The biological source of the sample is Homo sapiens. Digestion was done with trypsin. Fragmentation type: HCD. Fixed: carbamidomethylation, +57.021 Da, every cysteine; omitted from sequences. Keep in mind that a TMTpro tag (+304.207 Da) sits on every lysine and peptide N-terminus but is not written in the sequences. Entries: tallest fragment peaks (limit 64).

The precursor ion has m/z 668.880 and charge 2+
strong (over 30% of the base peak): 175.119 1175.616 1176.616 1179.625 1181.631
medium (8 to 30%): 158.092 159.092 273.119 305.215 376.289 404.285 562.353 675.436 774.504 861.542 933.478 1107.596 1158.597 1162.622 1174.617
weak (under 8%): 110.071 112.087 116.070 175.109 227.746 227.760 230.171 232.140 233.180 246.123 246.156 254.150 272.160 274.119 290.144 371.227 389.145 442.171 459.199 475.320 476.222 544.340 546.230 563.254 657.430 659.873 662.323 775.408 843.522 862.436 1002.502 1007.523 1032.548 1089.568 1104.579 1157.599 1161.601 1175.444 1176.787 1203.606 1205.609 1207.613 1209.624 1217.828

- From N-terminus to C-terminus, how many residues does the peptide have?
  Residue count: 9.

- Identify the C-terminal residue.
  R = arginine.

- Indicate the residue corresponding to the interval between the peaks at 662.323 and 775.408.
  Gap: 113.085 | Match: leucine or isoleucine (L/I) | Residue mass: 113.084

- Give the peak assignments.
  y1 +R: 175.119
y2 +D: 290.144
y3 +W: 476.222
y4 +S: 563.254
y5 +V: 662.323
y6 +L: 775.408
y7 +S: 862.436
y8 +A: 933.478
b1 +V: 404.285
b2 +A: 475.320
b3 +S: 562.353
b4 +L: 675.436
b5 +V: 774.504
b6 +S: 861.542
b8 +WD: 1162.622
y1-NH3: 158.092
y2-NH3: 273.119
y3-NH3: 459.199
y4-NH3: 546.230
b3-H2O: 544.340
b4-H2O: 657.430
b6-H2O: 843.522
a1: 376.289
precursor-H2O^2: 659.873
int(SW-CO): 246.123
int(ASL-H2O): 254.150
int(ASL): 272.160
int(SW): 274.119
int(ASLV): 371.227
int(SWD): 389.145
R-NH3 immonium: 112.087
W immonium: 159.092
cleaved tag: 305.215

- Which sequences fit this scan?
  VASLVSWDR
Est. probability: 99%

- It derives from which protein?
  Fanconi-associated nuclease 1 (FAN1, Q9Y2M0), residues 913 to 921.

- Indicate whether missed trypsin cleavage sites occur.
  No site was missed.

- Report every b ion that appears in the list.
  b1, b2, b3, b4, b5, b6 and b8.

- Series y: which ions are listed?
  y1, y2, y3, y4, y5, y6, y7 and y8.